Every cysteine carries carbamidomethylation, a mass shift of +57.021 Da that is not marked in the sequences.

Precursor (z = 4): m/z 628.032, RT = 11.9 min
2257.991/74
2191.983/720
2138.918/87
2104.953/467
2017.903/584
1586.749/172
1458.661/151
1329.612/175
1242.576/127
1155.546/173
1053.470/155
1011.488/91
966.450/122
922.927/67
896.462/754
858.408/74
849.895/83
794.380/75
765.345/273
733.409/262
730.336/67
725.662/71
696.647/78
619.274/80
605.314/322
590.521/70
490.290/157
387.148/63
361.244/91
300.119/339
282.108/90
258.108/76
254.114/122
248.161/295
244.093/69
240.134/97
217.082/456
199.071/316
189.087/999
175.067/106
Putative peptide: DTTSSSSEQKESSGSDYKDEITK
Confidence in the match: very strong
PTMs: none | Formula: C100H161N27O48 | Calculated mass: 2508.0987 Da | Backbone bonds with an ion: 16 of 22 | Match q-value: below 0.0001 | Source protein: Uncharacterized protein (SMACR_05899, A0A8S8ZU42) | Protein's organism: Sordaria macrospora | Observed mass: 2508.099 Da | Stretches of unproven order: D1-T2, S6-Q9, G14-S15, T22-K23
Fragment ions:
189.087	a2
199.071	b2-H2O
217.082	b2
248.161	y2
258.108	int. EQ
300.119	b3-H2O
361.244	y3
387.148	b4-H2O
490.290	y4
605.314	y5
733.409	y6
896.462	y7
1011.488	y8
1155.546	y10
1242.576	y11
1329.612	y12
1458.661	y13
1586.749	y14
2017.903	y18
2104.953	y19
2191.983	y20

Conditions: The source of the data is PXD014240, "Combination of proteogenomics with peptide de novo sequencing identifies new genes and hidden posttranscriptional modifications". The biological material was derived from Sordaria macrospora. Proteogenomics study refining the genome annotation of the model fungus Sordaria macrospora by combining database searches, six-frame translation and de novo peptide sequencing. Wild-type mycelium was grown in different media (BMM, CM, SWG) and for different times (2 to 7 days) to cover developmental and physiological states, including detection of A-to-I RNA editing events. Enzymatic digestion was performed using trypsin.